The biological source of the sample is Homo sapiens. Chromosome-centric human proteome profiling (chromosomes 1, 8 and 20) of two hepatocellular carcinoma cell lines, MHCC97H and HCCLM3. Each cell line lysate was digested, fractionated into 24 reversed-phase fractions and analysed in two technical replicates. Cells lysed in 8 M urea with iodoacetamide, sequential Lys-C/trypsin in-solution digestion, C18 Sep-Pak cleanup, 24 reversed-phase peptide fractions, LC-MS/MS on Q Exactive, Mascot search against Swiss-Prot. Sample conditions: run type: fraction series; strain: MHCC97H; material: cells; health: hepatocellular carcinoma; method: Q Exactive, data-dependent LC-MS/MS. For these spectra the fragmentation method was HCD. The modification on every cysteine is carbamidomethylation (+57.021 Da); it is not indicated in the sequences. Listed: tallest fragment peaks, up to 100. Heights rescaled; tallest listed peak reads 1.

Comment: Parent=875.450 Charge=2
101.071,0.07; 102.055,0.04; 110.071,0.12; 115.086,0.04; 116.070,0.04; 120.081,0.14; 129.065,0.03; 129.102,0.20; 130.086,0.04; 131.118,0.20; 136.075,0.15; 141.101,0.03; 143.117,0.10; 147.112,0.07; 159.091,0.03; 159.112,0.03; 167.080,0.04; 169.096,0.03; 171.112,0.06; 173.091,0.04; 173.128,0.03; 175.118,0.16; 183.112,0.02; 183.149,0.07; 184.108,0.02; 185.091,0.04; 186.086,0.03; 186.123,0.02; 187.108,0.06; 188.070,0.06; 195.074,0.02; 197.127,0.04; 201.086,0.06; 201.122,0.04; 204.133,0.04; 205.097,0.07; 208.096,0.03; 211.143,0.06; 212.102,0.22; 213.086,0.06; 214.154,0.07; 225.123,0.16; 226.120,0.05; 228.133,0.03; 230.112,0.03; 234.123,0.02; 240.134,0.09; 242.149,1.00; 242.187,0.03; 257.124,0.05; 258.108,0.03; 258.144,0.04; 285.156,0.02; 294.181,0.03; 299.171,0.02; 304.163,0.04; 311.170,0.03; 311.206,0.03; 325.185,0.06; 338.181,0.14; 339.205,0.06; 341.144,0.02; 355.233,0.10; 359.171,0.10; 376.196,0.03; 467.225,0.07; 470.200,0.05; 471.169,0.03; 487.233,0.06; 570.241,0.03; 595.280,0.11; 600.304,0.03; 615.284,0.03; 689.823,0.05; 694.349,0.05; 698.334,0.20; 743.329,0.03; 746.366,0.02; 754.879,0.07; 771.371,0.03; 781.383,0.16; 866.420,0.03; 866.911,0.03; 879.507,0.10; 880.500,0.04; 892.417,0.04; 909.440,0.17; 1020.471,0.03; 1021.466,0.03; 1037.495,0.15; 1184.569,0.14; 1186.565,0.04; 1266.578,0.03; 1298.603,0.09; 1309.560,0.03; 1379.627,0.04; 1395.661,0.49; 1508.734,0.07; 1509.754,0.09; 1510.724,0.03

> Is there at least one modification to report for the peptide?
Modifications to report: none.

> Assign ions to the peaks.
y_1	175.118
y_2	338.181
y_3	467.225
y_4	595.280
y_5	694.349
y_6	781.383
y_7	909.440
y_8	1037.495
y_9	1184.569
y_10	1298.603
y_11	1395.661
y_11^2	698.334
y_12	1508.734
y_12^2	754.879
b_2	242.149
b_3	355.233
y_7-17	892.417
y_8-17	1020.471
y_11-17^2	689.823
y_12-17^2	746.366
b_2-17	225.123
a_2	214.154
SV-28 internal	159.112
SV-18 internal	169.096
LP-28 internal	183.149
PN-28 internal	184.108
SV internal	187.108
LP internal	211.143
PN internal	212.102
VQ internal	228.133
QE-28 internal	230.112
QQ internal	257.124
QE internal	258.108
LPN internal	325.185
PNF internal	359.171
PNFQQ internal	615.284
immonium Q	101.071
immonium E	102.055
immonium F	120.081
immonium Y	136.075
y_8-17 M+1	1021.466

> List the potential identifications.
LQLPNFQQSVQEYR
Confidence in the match: confident
Close rivals: none

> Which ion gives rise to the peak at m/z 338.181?
That's y_2 at m/z 338.181, in other words the last 2 residues (YR), charge 1+.

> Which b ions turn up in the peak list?
b2 and b3.